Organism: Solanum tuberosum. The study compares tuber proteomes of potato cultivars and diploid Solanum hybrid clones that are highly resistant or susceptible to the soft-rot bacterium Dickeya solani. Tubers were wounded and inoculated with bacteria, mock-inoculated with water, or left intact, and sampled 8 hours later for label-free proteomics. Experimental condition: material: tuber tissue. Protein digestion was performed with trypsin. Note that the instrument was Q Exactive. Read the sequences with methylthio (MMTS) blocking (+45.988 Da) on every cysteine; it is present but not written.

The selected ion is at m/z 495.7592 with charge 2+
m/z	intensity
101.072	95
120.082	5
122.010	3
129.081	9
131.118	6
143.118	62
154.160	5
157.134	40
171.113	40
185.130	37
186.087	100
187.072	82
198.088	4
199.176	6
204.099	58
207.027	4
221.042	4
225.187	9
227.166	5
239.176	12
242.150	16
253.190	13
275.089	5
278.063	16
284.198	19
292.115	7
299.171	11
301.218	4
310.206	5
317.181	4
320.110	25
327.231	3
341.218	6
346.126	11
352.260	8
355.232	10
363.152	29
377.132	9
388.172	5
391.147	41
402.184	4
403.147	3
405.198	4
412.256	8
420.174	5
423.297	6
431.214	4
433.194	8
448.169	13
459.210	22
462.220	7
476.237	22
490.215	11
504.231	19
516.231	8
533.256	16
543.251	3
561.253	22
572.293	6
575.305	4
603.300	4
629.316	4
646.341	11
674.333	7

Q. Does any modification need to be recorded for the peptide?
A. No.

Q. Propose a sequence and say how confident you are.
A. IACGIIGLQG
Estimated probability: 95%

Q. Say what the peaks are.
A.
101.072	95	Imm-Q
120.082	5	?
122.010	3	?
129.081	9	?
131.118	6	?
143.118	62	?
154.160	5	?
157.134	40	a2
171.113	40	?
185.130	37	b2
186.087	100	y2-H2O
187.072	82	y2-NH3
198.088	4	?
199.176	6	?
204.099	58	y2
207.027	4	?
221.042	4	?
225.187	9	?
227.166	5	?
239.176	12	?
242.150	16	?
253.190	13	?
275.089	5	?
278.063	16	int. ACG
284.198	19	int. GII
292.115	7	?
299.171	11	y3-H2O
301.218	4	?
310.206	5	?
317.181	4	y3
320.110	25	int. CGI
327.231	3	?
341.218	6	int. GIIG
346.126	11	?
352.260	8	?
355.232	10	?
363.152	29	a4
377.132	9	?
388.172	5	?
391.147	41	b4
402.184	4	?
403.147	3	?
405.198	4	?
412.256	8	int. IGLQ
420.174	5	?
423.297	6	?
431.214	4	?
433.194	8	int. CGII
448.169	13	?
459.210	22	?
462.220	7	?
476.237	22	a5
490.215	11	?
504.231	19	b5
516.231	8	?
533.256	16	?
543.251	3	?
561.253	22	?
572.293	6	?
575.305	4	?
603.300	4	?
629.316	4	?
646.341	11	a7
674.333	7	b7

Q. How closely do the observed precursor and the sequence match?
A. The mass error is 0.0 ppm, as the calculated m/z is 495.7592.

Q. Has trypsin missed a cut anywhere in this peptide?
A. Count: 0.

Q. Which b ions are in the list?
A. b2, b4, b5 and b7.

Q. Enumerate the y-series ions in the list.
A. y2 and y3.